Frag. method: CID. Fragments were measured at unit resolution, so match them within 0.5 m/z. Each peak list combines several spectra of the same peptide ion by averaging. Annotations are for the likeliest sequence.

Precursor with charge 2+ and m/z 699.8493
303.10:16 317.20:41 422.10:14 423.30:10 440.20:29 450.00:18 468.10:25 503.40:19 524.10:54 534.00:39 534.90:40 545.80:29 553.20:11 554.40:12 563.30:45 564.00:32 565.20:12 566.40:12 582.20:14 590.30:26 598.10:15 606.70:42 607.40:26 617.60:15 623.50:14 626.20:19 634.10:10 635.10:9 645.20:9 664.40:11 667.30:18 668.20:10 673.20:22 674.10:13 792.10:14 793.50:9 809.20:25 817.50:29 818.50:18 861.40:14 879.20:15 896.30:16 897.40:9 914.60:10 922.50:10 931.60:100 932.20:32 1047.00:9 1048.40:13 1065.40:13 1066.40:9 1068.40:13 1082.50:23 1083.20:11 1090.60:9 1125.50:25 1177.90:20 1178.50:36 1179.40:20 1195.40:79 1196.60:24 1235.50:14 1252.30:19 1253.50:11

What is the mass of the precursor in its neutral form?
Result 1397.684 Da; calc: (m/z − 1.00728) × 2.

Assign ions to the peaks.
317.20 = y(3)+ +LGK, 503.40 = y(4)+ +W, 590.30 = y(5)+ +S, 817.50 = y(7)+ +LN, 931.60 = y(8)+ +N, 1068.40 = y(9)+ +H, 534.90 = y(9)++, 1125.50 = y(10)+ +G, 563.30 = y(10)++, 606.70 = y(11)++ +S, 468.10 = b(4)+, 582.20 = b(5)+ +N, 809.20 = b(7)+ +LN, 896.30 = b(8)+ +S, 1082.50 = b(9)+ +W, 1195.40 = b(10)+ +L, 450.00 = b(4)-H2O+, 1065.40 = b(9)-NH3+, 1178.50 = b(10)-NH3+, 1235.50 = b(11)-NH3+, 303.10 = a(3)+, 440.20 = a(4)+, 818.50 = y(7)+ M+1, 897.40 = b(8)+ M+1, 1066.40 = b(9)-NH3+ M+1, 1179.40 = b(10)-NH3+ M+1, 1196.60 = b(10)+ M+1

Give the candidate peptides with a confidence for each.
WSGHNLNSWLGK
Assignment confidence: 99%

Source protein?
Stress response protein ish1 (ish1, Q9Y7X6), residues 73 to 84.

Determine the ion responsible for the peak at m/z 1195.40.
The m/z 1195.40 peak is b(10)+, meaning the first 10 residues (WSGHNLNSWL), charge 1+.

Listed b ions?
b4, b5, b7, b8, b9 and b10.